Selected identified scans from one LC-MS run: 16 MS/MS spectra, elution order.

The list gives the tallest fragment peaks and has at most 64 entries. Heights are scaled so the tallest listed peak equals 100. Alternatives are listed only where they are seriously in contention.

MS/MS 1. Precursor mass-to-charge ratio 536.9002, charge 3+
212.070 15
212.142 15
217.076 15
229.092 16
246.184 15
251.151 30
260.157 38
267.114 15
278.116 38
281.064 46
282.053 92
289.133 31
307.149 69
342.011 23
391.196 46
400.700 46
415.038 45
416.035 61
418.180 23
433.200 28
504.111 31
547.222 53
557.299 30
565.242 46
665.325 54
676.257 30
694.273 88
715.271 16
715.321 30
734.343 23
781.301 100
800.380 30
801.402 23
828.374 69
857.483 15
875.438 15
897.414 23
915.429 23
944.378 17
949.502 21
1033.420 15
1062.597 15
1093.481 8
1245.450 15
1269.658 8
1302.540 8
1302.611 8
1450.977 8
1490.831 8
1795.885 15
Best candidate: IIHEDGYSEEEC[Carbamidomethyl]K (prob. 90%)
Modifications: carbamidomethylation on C12; Calculated monoisotopic mass: 1607.6774 Da; Mass error: +0.9 ppm; Order taken from the database: I1-H3, E4-G6, C12-K13
What each peak is:
289.133 → y2-H2O
307.149 → y2
418.180 → y3-H2O
547.222 → y4-H2O
665.325 → b6
676.257 → y5-H2O
694.273 → y5
781.301 → y6
828.374 → b7
897.414 → b8-H2O
915.429 → b8
944.378 → y7
1245.450 → y10
1302.540 → b11

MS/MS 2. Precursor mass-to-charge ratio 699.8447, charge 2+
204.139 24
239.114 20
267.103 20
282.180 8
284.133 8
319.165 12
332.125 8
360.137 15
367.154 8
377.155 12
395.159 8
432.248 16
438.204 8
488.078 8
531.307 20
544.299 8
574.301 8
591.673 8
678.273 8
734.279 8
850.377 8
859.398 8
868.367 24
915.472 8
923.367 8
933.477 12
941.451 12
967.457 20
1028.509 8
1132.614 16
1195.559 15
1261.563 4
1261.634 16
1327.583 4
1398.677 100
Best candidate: HEQAETTAVLDGK (prob. 99%)
Modifications: none; Calculated monoisotopic mass: 1397.6787 Da; Mass error: -2.7 ppm; Order taken from the database: E2-A4, E5-A8, G12-K13
What each peak is:
239.114 → a2
319.165 → y3
377.155 → b3-H2O
432.248 → y4
531.307 → y5
678.273 → b6-H2O
850.377 → b8-H2O
868.367 → b8
915.472 → y9-H2O
933.477 → y9
967.457 → b9
1195.559 → b11
1261.634 → y12

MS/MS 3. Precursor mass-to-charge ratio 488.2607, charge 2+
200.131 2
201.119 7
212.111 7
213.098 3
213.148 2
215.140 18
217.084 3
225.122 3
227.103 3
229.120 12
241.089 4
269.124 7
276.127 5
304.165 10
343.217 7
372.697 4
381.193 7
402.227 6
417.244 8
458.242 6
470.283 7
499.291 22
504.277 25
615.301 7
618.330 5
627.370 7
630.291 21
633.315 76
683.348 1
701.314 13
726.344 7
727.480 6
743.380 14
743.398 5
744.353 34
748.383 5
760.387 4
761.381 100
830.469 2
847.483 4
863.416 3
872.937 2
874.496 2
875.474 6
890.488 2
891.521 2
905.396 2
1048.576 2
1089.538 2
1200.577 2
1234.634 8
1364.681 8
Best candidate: TLQESIER (prob. 99%)
Modifications: none; Calculated monoisotopic mass: 974.5033 Da; Mass error: +3.7 ppm; Order taken from the database: T1-L2, E7-R8
What each peak is:
215.140 → b2
217.084 → ES internal
304.165 → y2
381.193 → y6^2+
417.244 → y3
504.277 → y4
615.301 → y5-H2O
633.315 → y5
743.380 → y6-H2O
744.353 → y6-NH3
761.381 → y6

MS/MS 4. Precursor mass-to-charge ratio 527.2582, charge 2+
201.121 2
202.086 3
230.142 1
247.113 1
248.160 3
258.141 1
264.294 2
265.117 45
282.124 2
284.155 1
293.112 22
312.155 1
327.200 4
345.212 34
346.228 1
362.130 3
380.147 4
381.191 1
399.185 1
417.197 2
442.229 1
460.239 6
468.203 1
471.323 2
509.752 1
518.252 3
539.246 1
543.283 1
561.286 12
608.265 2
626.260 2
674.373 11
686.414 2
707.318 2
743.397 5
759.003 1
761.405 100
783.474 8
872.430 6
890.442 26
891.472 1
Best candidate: YESLTDPTK (prob. 99%)
Modifications: none; Calculated monoisotopic mass: 1052.5026 Da; Mass error: -0.7 ppm; Order taken from the database: T8-K9
What each peak is:
201.121 → SL internal
248.160 → y2
265.117 → a2
293.112 → b2
327.200 → y3-H2O
345.212 → y3
362.130 → b3-H2O
380.147 → b3
417.197 → SLTD internal
442.229 → y4-H2O
460.239 → y4
518.252 → precursor-H2O^2+
561.286 → y5
674.373 → y6
743.397 → y7-H2O
761.405 → y7
872.430 → y8-H2O
890.442 → y8

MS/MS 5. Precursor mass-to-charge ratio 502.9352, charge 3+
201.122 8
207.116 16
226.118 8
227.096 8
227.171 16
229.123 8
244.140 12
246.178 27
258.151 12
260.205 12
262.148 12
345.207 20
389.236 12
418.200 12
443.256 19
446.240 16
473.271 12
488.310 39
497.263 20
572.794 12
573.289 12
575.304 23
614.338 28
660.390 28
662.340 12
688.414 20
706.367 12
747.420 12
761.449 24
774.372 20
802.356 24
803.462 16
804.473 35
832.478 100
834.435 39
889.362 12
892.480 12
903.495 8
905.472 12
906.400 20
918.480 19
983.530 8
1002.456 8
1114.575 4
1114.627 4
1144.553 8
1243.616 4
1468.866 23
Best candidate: KPHPEDDSLLEVK (prob. 90%)
Modifications: none; Calculated monoisotopic mass: 1505.7726 Da; Mass error: +7.4 ppm; Order taken from the database: K1-H3, P4-E5, L10-E11, V12-K13
What each peak is:
246.178 → y2
345.207 → b3-H2O
488.310 → y4
497.263 → precursor-NH3^3+
572.794 → y10^2+
688.414 → y6
803.462 → y7
889.362 → b8-NH3
906.400 → b8
918.480 → y8
1002.456 → b9-NH3
1114.575 → b10-H2O
1144.553 → y10
1243.616 → b11-H2O

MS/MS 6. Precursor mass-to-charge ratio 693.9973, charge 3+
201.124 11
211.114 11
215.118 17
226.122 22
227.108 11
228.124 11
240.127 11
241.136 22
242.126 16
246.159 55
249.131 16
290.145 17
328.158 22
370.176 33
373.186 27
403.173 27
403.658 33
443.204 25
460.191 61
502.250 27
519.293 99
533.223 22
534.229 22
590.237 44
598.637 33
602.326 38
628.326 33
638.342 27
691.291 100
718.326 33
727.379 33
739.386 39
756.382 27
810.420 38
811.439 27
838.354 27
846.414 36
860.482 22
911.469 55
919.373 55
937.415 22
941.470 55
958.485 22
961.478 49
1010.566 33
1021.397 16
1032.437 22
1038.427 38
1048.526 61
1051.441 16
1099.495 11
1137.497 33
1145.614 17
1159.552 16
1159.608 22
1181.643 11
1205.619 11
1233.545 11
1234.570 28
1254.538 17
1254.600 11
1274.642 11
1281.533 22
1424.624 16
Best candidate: [Acetyl]-ASSHHQNDLSTGFHPQFK (prob. 90%)
Modifications: acetylation on the N-terminus; Calculated monoisotopic mass: 2078.9559 Da; Mass error: +6.8 ppm; Order taken from the database: A1-D8, T11-F13, P15-K18
What each peak is:
460.191 → b8^2+
519.293 → y4
919.373 → b8
961.478 → y8
1032.437 → b9
1048.526 → y9
1424.624 → b13

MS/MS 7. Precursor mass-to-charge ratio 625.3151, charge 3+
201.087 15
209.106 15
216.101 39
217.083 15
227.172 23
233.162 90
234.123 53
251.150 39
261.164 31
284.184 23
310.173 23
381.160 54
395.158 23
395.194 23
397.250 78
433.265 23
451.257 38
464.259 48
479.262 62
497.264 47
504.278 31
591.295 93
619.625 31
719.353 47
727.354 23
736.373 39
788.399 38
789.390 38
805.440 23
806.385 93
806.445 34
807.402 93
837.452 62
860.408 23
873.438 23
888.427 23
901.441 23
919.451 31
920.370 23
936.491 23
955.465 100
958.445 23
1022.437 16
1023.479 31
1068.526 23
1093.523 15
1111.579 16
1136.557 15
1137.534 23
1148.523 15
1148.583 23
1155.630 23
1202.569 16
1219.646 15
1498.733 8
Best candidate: FLEQHATQLSQSKDEL (prob. 90%)
Modifications: none; Calculated monoisotopic mass: 1872.9218 Da; Mass error: +0.9 ppm; Order taken from the database: F1-L2, E3-A6, T7-Q8, S12-D14, E15-L16
What each peak is:
233.162 → a2
261.164 → b2
591.295 → y5
719.353 → y6
806.385 → y7
807.402 → b14^2+
955.465 → b8
1068.526 → b9
1148.583 → y10
1202.569 → y11-NH3

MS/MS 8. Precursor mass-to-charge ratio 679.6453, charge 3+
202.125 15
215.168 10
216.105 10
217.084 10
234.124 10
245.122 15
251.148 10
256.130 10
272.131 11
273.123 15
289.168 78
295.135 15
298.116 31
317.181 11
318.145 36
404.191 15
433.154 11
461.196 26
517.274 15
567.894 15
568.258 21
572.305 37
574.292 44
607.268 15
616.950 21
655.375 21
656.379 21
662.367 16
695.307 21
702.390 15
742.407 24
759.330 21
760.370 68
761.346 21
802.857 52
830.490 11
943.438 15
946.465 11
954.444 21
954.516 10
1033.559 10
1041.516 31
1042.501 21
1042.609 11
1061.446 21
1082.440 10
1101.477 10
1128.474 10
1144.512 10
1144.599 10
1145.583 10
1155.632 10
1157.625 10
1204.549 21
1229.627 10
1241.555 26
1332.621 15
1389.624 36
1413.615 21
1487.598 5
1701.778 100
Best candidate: STFPSQGQYSGHWLGDNR (prob. 98%)
Modifications: none; Calculated monoisotopic mass: 2035.9137 Da; Mass error: +0.2 ppm; Order taken from the database: S1-T2, S5-Q6, Y9-S10, G11-H12, L14-G15, D16-R18
What each peak is:
272.131 → y2-NH3
318.145 → b3-H2O
404.191 → y3
574.292 → y5
616.950 → y16^3+
695.307 → y12^2+
760.370 → y6
802.857 → y14^2+
954.444 → y8
1204.549 → y10
1332.621 → y11
1389.624 → y12
1701.778 → y15

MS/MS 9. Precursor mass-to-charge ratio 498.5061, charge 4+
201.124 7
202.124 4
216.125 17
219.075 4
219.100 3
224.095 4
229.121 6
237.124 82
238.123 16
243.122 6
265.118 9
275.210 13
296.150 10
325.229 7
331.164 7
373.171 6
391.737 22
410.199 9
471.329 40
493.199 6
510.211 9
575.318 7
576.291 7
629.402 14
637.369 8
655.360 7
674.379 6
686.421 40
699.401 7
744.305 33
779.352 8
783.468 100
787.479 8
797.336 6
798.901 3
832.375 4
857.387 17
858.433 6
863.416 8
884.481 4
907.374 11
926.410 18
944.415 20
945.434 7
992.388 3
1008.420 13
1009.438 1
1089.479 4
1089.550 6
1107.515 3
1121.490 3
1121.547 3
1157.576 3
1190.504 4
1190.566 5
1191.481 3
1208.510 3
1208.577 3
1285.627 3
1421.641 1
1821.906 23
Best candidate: TYFSHWADLSPGSAPVKK (prob. 90%)
Modifications: none; Calculated monoisotopic mass: 1989.9949 Da; Mass error: +0.2 ppm; Protein: Globin domain-containing protein (GSONMT00016593001, A0A060Y757); Residues: 42-59; Order taken from the database: T1-Y2, F3-D8, S13-A14, P15-V16
What each peak is:
201.124 → LS internal
237.124 → a2
265.118 → b2
275.210 → y2
471.329 → y4
510.211 → HWAD internal
576.291 → y16^3+
629.402 → y6
686.421 → y7
783.468 → y8
1008.420 → b8
1121.490 → b9
1190.504 → b10-H2O

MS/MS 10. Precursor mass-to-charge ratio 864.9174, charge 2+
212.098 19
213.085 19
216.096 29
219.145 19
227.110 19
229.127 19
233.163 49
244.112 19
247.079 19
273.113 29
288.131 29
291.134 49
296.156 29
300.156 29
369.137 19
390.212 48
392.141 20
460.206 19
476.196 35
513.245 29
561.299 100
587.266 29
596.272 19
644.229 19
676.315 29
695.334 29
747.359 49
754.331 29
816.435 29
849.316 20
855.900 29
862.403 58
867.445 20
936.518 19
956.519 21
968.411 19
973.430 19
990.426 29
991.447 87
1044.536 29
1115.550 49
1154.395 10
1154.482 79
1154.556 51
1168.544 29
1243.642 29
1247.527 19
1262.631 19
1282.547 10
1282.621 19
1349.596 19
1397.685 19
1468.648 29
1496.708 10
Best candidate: FLADKYEWDVSEAR (prob. 90%)
Modifications: none; Calculated monoisotopic mass: 1727.8155 Da; Mass error: +2.7 ppm; Order taken from the database: F1-L2, A3-D4, K5-Y6, V10-R14
What each peak is:
229.127 → y2-NH3
233.163 → a2
300.156 → LAD internal
561.299 → y5
676.315 → y6
855.900 → precursor-H2O^2+
862.403 → y7
973.430 → y8-H2O
991.447 → y8
1168.544 → b9
1282.621 → y10
1468.648 → y12

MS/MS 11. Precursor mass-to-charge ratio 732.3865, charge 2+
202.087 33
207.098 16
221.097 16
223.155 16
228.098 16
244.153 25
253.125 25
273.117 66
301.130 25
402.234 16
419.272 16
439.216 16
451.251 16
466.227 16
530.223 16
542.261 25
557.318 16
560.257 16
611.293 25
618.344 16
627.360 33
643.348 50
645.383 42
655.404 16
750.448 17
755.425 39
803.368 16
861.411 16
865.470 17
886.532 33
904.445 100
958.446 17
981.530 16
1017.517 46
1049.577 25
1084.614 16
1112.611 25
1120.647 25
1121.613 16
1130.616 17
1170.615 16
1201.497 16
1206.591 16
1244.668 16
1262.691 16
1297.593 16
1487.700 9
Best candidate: SNAAAYLQHLTFK (prob. 90%)
Modifications: none; Calculated monoisotopic mass: 1462.7569 Da; Mass error: +1.1 ppm; Order taken from the database: S1-N2, L7-Q8, H9-K13
What each peak is:
273.117 → b3
560.257 → b6-H2O
627.360 → y5-H2O
645.383 → y5
755.425 → y6-H2O
886.532 → y7
1049.577 → y8
1244.668 → y11-H2O
1262.691 → y11

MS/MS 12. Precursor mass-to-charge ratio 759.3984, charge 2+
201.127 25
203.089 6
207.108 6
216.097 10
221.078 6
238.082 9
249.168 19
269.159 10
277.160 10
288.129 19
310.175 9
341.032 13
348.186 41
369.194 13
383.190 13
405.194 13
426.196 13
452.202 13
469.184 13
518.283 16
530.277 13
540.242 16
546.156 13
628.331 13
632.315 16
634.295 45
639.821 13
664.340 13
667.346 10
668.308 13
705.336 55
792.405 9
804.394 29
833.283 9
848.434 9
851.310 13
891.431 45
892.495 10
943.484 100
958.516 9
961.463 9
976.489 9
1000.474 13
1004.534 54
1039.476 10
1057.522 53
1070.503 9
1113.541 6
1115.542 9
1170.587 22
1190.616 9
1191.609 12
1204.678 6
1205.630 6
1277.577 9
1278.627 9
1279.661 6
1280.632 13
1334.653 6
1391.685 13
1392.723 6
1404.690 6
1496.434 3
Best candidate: LAYINPEQALEEK (prob. 99%)
Modifications: none; Calculated monoisotopic mass: 1516.7773 Da; Mass error: +3.2 ppm; Order taken from the database: P6-A9, E11-K13
What each peak is:
348.186 → b3
405.194 → y3
426.196 → PEQA internal
518.283 → y4
667.346 → y11^2+
943.484 → y8
1057.522 → y9
1170.587 → y10
1404.690 → y12

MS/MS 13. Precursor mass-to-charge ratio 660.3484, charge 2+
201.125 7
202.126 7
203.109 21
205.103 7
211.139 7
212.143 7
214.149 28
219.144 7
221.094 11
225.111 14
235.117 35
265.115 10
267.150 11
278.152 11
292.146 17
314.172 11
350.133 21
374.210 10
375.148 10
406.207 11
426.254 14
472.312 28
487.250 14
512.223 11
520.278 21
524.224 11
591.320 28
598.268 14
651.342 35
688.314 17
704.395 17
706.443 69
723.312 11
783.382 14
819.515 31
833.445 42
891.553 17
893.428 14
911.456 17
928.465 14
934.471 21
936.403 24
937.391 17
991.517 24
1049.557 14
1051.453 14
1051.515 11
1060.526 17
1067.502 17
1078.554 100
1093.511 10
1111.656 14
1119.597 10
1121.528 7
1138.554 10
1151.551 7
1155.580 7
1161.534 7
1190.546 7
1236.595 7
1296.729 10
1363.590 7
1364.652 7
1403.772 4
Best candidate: QLSGTELAELMK (prob. 99%)
Modifications: none; Calculated monoisotopic mass: 1318.6803 Da; Mass error: +1.5 ppm; Order taken from the database: Q1-L2, G4-T5, E9-L10, M11-K12
What each peak is:
278.152 → y2
314.172 → ELA internal
374.210 → y3-NH3
375.148 → SGTE internal
487.250 → b5
520.278 → y4
591.320 → y5
651.342 → precursor-H2O^2+
704.395 → y6
783.382 → b8-NH3
833.445 → y7
911.456 → b9-H2O
991.517 → y9
1060.526 → y10-H2O
1078.554 → y10
1155.580 → b11-H2O

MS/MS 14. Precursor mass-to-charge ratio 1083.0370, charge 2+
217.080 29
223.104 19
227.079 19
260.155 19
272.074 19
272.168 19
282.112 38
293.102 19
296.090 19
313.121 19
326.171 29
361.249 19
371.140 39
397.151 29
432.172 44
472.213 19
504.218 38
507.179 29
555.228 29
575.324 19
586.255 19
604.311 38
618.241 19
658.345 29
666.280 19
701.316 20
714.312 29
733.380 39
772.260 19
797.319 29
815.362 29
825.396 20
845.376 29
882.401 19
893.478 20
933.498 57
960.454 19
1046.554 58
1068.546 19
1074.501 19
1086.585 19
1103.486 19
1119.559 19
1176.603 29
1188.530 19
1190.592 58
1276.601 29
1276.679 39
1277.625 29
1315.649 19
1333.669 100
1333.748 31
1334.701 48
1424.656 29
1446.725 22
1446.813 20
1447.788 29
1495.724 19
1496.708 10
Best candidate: WTTDNTLGTEITVEDQITK (prob. 90%)
Modifications: none; Calculated monoisotopic mass: 2164.0536 Da; Mass error: +2.7 ppm; Order taken from the database: W1-D4, T6-L7, T9-E10, T12-V13, E14-Q16, I17-K19
What each peak is:
361.249 → y3
504.218 → b4
618.241 → b5
658.345 → y12-H2O^2+
733.380 → y6
815.362 → b7-NH3
933.498 → y8
1046.554 → y9
1074.501 → precursor-NH3^2+
1276.679 → y11
1315.649 → y12-H2O
1333.669 → y12

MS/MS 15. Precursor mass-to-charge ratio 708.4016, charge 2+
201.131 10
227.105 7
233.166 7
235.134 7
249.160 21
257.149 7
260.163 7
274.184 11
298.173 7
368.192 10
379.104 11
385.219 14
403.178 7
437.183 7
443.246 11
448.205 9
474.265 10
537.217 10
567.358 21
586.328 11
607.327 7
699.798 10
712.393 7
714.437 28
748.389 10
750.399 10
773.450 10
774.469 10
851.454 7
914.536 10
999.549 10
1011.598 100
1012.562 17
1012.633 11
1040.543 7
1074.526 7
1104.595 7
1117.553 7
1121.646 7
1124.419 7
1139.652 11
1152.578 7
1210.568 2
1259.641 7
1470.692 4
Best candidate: YLQPTVFPVVPR (prob. 90%)
Modifications: none; Calculated monoisotopic mass: 1414.7973 Da; Mass error: -6.1 ppm; Order taken from the database: Y1-L2, T5-V6, P8-R12
What each peak is:
249.160 → a2
298.173 → PTV internal
567.358 → y5
714.437 → y6
914.536 → y8
1011.598 → y9
1121.646 → y10-H2O
1139.652 → y10

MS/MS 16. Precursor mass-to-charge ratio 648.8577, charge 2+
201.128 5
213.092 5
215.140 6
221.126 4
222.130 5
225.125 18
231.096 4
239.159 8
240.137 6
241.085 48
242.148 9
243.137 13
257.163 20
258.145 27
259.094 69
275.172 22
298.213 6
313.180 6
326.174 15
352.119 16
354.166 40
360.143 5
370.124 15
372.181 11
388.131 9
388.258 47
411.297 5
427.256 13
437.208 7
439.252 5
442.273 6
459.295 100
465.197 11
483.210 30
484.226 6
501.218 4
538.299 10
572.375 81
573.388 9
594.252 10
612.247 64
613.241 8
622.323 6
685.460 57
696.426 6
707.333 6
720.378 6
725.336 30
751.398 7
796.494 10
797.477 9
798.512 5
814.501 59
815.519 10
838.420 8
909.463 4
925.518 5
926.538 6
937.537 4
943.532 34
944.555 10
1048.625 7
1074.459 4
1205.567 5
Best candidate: [Gln->pyro-Glu]-QLEEELLALQK (prob. 99%)
Modifications: cyclisation to pyroglutamate on the N-terminus; Calculated monoisotopic mass: 1295.6973 Da; Mass error: +2.7 ppm; Order taken from the database: Q1-L2, Q10-K11
What each peak is:
225.125 → b2
231.096 → EE-CO internal
241.085 → EE-H2O internal
242.148 → LQ internal
257.163 → y2-H2O
258.145 → y2-NH3
259.094 → EE internal
275.172 → y2
298.213 → LLA internal
326.174 → a3
354.166 → b3
388.258 → y3
411.297 → LLAL internal
427.256 → ELLA internal
442.273 → y4-NH3
459.295 → y4
465.197 → b4-H2O
483.210 → b4
501.218 → LEEE internal
572.375 → y5
594.252 → b5-H2O
612.247 → b5
685.460 → y6
707.333 → b6-H2O
725.336 → b6
796.494 → y7-H2O
797.477 → y7-NH3
814.501 → y7
838.420 → b7
909.463 → b8
925.518 → y8-H2O
926.538 → y8-NH3
943.532 → y8

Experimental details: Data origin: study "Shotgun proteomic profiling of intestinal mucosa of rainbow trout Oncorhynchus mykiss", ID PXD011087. The sample originates from Oncorhynchus mykiss. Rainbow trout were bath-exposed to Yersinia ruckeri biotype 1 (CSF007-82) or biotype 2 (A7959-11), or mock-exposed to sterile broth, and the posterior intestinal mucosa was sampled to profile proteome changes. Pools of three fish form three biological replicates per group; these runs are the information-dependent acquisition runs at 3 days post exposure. Posterior intestinal mucosa scraped, pooled from 3 fish, lysed in urea/thiourea/CHAPS buffer, FASP digestion with trypsin/Lys-C, iRT peptides spiked; microflow C18 LC on TripleTOF 5600+, information-dependent acquisition (Top-40) for library, SWATH for quantification. Recorded for this sample: material: posterior intestinal mucosa; treatment: Yersinia ruckeri biotype 1 (CSF007-82) bath exposure; time: 3 days post exposure; extract: FASP tryptic digest. Digestion: trypsin. Tandem mass spectra were obtained on TripleTOF 5600.